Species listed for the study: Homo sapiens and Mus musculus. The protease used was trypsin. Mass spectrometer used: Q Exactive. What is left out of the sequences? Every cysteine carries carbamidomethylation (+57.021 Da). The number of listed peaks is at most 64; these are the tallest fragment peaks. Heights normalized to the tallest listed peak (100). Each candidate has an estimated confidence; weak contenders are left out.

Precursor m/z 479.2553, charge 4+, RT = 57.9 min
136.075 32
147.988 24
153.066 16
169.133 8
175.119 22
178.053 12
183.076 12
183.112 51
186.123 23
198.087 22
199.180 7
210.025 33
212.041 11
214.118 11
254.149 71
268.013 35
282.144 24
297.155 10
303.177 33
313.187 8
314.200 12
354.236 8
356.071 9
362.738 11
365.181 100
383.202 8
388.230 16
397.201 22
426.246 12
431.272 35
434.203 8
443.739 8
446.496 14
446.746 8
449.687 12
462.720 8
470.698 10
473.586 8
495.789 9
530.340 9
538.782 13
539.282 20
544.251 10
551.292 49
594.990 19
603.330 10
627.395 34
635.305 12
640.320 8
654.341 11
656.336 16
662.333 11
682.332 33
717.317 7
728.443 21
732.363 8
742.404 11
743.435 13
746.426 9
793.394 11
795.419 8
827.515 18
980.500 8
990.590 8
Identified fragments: 175.119 is y1, 303.177 is y3, 431.272 is y4, 530.340 is y5, 627.395 is y6, 314.200 is y6^2+, 728.443 is y7, 827.515 is y8, 495.789 is y9^2+, 742.404 is y14^2+, 594.990 is y18^3+, 446.496 is y18^4+, 462.720 is b10^2+, 544.251 is b11^2+, 654.341 is b8-18, 635.305 is b13-18^2+, 136.075 is immonium Y, 446.746 is y18^4+ 13C
Peptide matches:
  MGGGKGAIDHYVTPVKAGR (confidence 0.99)
Modified residues: none
Theoretical neutral mass: 1912.9942 Da
Bond coverage: 10 of 18
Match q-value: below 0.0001
Protein match: Large ribosomal subunit protein uL16m (MRPL16, Q9NX20)
Location: 140-158